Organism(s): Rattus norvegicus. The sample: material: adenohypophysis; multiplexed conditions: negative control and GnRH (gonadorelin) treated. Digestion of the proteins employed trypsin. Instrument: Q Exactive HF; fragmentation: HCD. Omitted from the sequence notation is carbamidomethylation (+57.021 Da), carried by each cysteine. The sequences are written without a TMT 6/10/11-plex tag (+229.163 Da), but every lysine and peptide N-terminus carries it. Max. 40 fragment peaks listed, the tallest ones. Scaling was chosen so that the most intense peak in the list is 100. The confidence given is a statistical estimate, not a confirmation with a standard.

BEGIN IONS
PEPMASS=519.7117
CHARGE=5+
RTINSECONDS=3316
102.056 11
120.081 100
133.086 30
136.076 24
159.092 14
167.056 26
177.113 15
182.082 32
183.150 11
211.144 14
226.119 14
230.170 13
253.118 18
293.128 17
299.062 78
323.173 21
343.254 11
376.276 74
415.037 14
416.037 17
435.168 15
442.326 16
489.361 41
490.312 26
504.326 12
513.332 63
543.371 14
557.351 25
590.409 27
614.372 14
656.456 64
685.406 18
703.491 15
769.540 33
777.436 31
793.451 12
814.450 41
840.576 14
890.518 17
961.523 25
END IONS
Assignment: LVDQEFLADPLVPPQLTIK, 0.99
Formula: C116[13C]8H202N24[15N]2O33
Calculated monoisotopic mass: 2593.5137 Da
Mass error: +3.3 ppm
Intensity explained: 51%
Cleavages seen: 11 of 18
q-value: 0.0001
Taxon: Rattus norvegicus
Order not fixed by the main ion series: L7-V12, P13-Q15
Assignments: 102.056 -> immonium E, 120.081 -> immonium F, 183.150 -> int. PL-CO, 211.144 -> int. PL, 226.119 -> int. PQ, 230.170 -> whole tag, 323.173 -> int. PPQ, 343.254 -> b(1), 376.276 -> y(1), 442.326 -> b(2), 489.361 -> y(2), 504.326 -> y(7)-H2O^2, 513.332 -> y(7)^2, 557.351 -> b(3), 590.409 -> y(3), 685.406 -> b(4), 703.491 -> y(4), 814.450 -> b(5), 961.523 -> b(6)